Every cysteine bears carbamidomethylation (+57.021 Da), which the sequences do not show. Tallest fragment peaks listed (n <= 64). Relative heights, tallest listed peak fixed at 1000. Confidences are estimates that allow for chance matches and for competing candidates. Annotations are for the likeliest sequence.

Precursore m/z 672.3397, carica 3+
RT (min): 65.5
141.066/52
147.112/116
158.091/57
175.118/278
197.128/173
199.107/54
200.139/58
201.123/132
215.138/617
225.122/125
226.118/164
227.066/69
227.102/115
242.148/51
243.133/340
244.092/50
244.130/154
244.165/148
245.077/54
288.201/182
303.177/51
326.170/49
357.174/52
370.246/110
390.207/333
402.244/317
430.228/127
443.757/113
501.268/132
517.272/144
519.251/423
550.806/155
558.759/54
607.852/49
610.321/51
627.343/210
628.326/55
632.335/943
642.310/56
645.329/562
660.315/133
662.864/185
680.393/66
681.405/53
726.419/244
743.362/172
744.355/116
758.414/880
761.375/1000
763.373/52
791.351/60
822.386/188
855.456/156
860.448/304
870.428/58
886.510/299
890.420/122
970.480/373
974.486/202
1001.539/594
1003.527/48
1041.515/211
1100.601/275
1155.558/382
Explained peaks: y1 (175.118); y2 (303.177); y3 (390.207); y4 (519.251); y5 (632.335); y6 (761.375); y7 (860.448); y8 (974.486); b3 (370.246); b5 (627.343); b6 (726.419); b7 (855.456); b8 (970.480); b9 (1041.515); b10 (1155.558); y1-NH3 (158.091); y6-H2O (743.362); y6-NH3 (744.355); b5-NH3 (610.321); internal EL-CO (215.138); internal EL-H2O (225.122); internal ED-H2O (227.066); internal LQ (242.148); internal EL (243.133); internal ED (245.077); internal QEV (357.174)
Possible sequences: {"KLQQEVEDANVELESQR": "99%"}
Modified residues: none
Molecular formula: C83H139N25O33
Theoretical neutral mass: 2013.9967 Da
Error: +0.3 ppm
Matched intensity: 53%
Bonds covered: 13 of 16
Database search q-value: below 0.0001
Neutral mass: 2013.997 Da
Order not shown by the fragments: K1-Q3, Q4-E5

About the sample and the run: Organism(s): Mytilus edulis. The sample was digested using trypsin. Data acquired on Q Exactive.